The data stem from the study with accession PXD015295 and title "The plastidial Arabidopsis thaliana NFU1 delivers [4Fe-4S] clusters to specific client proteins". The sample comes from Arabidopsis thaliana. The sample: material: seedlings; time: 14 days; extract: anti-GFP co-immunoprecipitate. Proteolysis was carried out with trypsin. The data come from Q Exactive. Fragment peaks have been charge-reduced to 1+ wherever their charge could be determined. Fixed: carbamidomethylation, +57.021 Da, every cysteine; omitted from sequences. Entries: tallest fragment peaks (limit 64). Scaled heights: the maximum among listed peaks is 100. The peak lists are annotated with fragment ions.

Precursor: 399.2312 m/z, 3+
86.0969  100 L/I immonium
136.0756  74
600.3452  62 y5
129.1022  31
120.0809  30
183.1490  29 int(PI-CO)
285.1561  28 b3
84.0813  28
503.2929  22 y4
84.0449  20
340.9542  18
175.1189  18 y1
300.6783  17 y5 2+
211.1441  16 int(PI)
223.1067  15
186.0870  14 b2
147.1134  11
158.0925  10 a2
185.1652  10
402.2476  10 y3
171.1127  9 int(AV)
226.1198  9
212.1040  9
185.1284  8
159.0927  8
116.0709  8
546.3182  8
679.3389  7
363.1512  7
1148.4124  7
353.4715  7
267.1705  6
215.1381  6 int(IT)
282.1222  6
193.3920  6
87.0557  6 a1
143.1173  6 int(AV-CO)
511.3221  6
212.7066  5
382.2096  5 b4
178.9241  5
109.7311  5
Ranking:
#1 NAVPITPTLNR	high, 99%
Precursor mass error: -0.3 ppm | Matched intensity: 50% | Cleavages seen: 7 of 10 | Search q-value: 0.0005 | Protein: Alpha-S2-casein (CSN1S2, P02663) | Protein's organism: Bos taurus